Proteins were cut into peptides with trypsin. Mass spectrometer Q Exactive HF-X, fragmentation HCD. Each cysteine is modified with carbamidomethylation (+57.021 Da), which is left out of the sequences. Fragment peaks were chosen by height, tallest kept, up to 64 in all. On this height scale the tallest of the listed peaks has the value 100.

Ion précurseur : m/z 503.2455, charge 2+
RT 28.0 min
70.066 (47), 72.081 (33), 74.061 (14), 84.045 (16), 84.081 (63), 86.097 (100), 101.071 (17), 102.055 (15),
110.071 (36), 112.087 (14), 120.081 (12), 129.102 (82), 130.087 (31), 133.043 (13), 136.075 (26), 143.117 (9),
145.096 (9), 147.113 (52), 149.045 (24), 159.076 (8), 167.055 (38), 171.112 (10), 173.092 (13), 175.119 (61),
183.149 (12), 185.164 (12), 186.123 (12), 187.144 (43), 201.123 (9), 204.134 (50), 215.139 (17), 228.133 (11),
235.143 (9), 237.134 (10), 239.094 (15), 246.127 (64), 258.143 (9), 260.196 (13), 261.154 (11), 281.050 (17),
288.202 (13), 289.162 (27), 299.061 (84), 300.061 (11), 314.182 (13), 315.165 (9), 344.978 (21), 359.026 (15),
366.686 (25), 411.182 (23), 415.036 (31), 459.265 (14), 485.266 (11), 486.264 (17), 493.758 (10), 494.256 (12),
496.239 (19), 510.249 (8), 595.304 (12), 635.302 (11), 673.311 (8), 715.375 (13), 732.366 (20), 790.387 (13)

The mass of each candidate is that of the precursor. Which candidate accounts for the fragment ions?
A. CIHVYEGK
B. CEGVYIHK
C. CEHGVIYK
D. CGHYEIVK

Option A. Match counts for b and y ions: 9 for A, 1 for B, 1 for C and 1 for D.

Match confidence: 99%
Assignments: imm. L/I 86.097 | y1-H2O 129.102 | a2 246.127 | imm. K-NH3 84.081 | y1 147.113 | y2 204.134 | imm. H 110.071 | imm. V 72.081 | y1-NH3 130.087 | imm. Y 136.075 | y6²⁺ 366.686 | b3 411.182 | y6 732.366 | y4 496.239 | imm. E-H2O 84.045 | imm. E 102.055 | a1 133.043 | y2-H2O 186.123 | y5 595.304 | y3-H2O 315.165 | b5 673.311 | b4 510.249